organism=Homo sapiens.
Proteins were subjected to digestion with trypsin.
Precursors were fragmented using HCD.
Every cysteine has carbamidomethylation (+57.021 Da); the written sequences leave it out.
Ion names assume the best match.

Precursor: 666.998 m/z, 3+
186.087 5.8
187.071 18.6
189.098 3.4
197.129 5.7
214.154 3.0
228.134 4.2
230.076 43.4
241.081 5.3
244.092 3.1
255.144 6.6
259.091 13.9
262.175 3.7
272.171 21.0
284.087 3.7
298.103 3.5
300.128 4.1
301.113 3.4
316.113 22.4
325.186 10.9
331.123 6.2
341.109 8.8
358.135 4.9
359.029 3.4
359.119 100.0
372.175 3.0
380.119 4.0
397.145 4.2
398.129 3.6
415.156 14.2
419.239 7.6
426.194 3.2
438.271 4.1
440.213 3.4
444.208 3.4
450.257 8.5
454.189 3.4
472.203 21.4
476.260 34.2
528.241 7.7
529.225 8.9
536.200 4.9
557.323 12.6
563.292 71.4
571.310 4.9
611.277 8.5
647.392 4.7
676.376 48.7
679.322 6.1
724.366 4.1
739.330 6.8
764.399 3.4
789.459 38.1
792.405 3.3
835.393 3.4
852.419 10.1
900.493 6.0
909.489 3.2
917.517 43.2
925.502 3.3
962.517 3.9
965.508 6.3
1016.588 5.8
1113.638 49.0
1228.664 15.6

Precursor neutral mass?
Result 1997.972 Da; calc: (m/z − 1.00728) × 3.

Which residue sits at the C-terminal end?
R, arginine.

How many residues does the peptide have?
19 residues.

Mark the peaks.
internal GQ (186.087); internal PV (197.129); internal VQ (228.134); b2 (230.076); internal EE-H2O (241.081); internal QD (244.092); y2-NH3 (255.144); internal EE (259.091); y2 (272.171); internal GGGQ (300.128); internal GQD (301.113); internal PVQ (325.186); a3 (331.123); b3-H2O (341.109); internal GGQD (358.135); b3 (359.119); internal EEL (372.175); y3 (419.239); internal PVQL (438.271); internal QDPV (440.213); a4 (444.208); y8-H2O++ (450.257); b4-H2O (454.189); b4 (472.203); y4 (476.260); b5 (529.225); y10++ (557.323); y5 (563.292); y6 (676.376); y15++ (764.399); y7 (789.459); y8-NH3 (900.493); y8 (917.517); y9 (1016.588); y10 (1113.638); y11 (1228.664)

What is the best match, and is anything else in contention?
[Carbamyl]-GEELGGGQDPVQLLSGFPR
Estimated probability: 99%

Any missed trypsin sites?
No missed sites.

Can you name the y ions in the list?
y2, y3, y4, y5, y6, y7, y8, y9, y10, y11 and y15.

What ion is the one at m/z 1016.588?
You are looking at y9 at m/z 1016.588, which corresponds to the last 9 residues (VQLLSGFPR), charge 1+.

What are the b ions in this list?
b2, b3, b4 and b5.